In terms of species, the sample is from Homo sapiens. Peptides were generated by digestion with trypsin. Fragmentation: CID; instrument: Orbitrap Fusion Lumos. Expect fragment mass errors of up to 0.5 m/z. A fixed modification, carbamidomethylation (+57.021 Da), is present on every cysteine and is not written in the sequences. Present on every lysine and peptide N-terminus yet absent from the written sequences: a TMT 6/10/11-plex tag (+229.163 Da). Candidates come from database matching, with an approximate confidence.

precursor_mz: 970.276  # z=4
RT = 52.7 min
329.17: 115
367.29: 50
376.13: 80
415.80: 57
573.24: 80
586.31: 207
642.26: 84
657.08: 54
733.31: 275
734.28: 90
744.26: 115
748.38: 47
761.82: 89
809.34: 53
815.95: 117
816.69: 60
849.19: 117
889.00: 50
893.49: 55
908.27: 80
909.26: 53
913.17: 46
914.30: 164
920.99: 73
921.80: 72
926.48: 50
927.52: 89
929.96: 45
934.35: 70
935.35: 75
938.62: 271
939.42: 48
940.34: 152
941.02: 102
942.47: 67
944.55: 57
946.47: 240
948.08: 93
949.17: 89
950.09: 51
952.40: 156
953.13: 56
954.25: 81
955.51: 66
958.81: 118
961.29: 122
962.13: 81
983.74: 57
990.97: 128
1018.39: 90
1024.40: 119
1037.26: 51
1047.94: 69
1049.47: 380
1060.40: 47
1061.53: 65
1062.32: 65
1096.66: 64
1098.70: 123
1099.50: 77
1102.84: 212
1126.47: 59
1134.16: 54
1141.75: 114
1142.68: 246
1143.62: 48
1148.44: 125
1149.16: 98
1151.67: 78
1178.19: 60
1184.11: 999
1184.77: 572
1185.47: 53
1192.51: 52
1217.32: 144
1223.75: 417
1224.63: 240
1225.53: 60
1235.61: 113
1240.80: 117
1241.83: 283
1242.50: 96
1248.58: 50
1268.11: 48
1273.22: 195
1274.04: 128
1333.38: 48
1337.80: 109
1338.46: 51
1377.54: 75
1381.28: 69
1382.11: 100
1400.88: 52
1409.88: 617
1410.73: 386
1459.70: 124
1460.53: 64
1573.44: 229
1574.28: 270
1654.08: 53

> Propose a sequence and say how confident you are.
VPFCPMVGSEVYSTEIKKTEVLMENFR (prob. 0.99)

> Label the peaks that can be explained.
ion	m/z
y26+++	1184.11
y20++	1409.88
y16++	1223.75
y23+++	1049.47
b4	733.31
y23++	1573.44
y24+++	1102.84
y17++	1273.22
b18+++	914.30
y20+++	940.34
b20+++	990.97
b24+++	1148.44
y21++	1459.70
y14++	1098.70
b6	961.29
y17+++	849.19
b1	329.17
b26+++	1235.61
y18++	1337.80
b15-H2O++ or b19+++	948.08
b4 isotope	734.28
y15+++	761.82
b6 isotope	962.13
b3	573.24
y19++	1381.28
y12++	983.74
y6	809.34
y10++	748.38
b7	1060.40